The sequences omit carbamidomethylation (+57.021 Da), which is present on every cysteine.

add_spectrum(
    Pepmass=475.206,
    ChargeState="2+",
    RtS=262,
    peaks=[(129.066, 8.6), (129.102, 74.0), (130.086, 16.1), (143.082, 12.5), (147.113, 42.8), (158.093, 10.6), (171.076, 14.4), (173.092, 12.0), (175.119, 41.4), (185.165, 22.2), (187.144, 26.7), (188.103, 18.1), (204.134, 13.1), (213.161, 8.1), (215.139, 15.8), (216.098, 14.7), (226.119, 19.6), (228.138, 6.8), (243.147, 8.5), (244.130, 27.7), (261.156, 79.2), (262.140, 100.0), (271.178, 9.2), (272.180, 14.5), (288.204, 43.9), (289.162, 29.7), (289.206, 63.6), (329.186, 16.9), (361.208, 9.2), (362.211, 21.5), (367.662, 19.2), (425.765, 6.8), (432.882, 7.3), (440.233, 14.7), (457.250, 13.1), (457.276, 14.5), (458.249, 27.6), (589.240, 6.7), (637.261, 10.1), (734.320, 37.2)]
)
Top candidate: NTPCSENK (90%)
Modified residues: only the fixed ones
Monoisotopic mass: 948.3971 Da
Intensity explained: 36%
Cleavages seen: 4 of 7
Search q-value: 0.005
Protein's organism: Homo sapiens
Measured neutral mass: 948.397 Da
Labelled peaks:
mz,ion
261.156,y2
129.102,y1-H2O
147.113,y1
734.320,y6
244.130,y2-NH3
367.662,y6²⁺
188.103,a2
130.086,y1-NH3
216.098,b2
637.261,y5
243.147,y2-H2O

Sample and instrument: Biological source: Homo sapiens. Sample details: strain: HEK293T; material: cells; genotype: control vector; treatment: control (empty vector); extract: anti-Flag immunoprecipitation. The proteins were cleaved with trypsin. Instrument: Orbitrap Fusion Lumos, HCD.